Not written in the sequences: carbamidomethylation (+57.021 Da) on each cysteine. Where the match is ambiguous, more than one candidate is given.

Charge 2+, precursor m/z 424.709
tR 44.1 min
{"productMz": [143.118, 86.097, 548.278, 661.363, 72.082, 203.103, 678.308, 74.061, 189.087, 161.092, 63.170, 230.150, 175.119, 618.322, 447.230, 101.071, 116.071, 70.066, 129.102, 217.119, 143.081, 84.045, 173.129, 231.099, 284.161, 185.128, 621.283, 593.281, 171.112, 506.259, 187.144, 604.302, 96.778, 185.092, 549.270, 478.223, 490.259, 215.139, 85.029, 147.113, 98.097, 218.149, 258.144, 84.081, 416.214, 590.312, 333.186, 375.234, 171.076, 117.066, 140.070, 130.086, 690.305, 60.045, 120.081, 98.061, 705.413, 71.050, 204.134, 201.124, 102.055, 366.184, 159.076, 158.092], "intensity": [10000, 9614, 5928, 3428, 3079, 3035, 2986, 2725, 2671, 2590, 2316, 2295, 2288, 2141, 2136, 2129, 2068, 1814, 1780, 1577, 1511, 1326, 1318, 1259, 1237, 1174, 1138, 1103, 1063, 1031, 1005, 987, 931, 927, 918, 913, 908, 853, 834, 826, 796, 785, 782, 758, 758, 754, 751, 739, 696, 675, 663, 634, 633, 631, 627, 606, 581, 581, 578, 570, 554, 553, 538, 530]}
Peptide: TEQDLSR
Conf.: 95%
Alternative assignments: none
Molecular formula: C33H57N11O15
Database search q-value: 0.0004
Interpreted peaks: y1 175.12; y3 375.23; y4 490.26; y5 618.32; b2 231.10; y1-NH3 158.09; a1 74.06; a2 203.10; Imm-S 60.05; Imm-E-H2O 84.05; Imm-L/I 86.10; Imm-Q 101.07; Imm-E 102.06

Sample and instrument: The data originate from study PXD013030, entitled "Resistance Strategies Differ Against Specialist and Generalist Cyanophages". Digestion: trypsin. Acquired on Q Exactive with HCD.